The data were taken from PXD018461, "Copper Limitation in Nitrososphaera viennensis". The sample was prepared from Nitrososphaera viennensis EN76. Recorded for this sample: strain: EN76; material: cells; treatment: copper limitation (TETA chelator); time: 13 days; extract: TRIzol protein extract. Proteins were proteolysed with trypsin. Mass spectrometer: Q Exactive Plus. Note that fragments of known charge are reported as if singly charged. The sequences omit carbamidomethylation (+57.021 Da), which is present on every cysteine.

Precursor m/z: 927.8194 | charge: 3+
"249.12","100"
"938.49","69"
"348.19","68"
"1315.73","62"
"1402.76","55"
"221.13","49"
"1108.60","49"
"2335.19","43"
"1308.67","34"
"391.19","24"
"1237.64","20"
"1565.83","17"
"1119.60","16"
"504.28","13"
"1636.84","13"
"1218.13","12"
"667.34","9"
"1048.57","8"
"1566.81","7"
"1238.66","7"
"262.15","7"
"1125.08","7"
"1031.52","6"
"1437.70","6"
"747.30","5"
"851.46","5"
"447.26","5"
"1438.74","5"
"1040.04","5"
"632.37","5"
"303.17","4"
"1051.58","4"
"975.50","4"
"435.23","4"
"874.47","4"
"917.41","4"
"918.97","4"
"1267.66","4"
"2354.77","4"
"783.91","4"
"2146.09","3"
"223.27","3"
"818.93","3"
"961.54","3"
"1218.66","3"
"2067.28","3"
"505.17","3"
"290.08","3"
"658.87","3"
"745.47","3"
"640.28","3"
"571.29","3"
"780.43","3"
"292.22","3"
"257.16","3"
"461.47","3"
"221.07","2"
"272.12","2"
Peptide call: TFVVSGIQNAQAYSPVASSEIKISER, probability 99%
Share of listed intensity explained: 61% | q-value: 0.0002 | Protein: Uncharacterized protein (NVIE_013090, A0A060HG03) | Species: Nitrososphaera viennensis | Observed mass: 2780.436 Da | Order not shown by the fragments: T1-F2, S5-Q8, N9-Q11, S19-E20, S24-R26
Ions assigned:
221.13 → a2
249.12 → b2
348.19 → b3
391.19 → y3
447.26 → b4
504.28 → y4
632.37 → y5
745.47 → y6
818.93 → y15^2
961.54 → y8
975.50 → y18^2
1031.52 → y9-NH3
1048.57 → y9
1119.60 → y10
1218.66 → y11
1315.73 → y12
1402.76 → y13
1565.83 → y14
1636.84 → y15
2335.19 → y22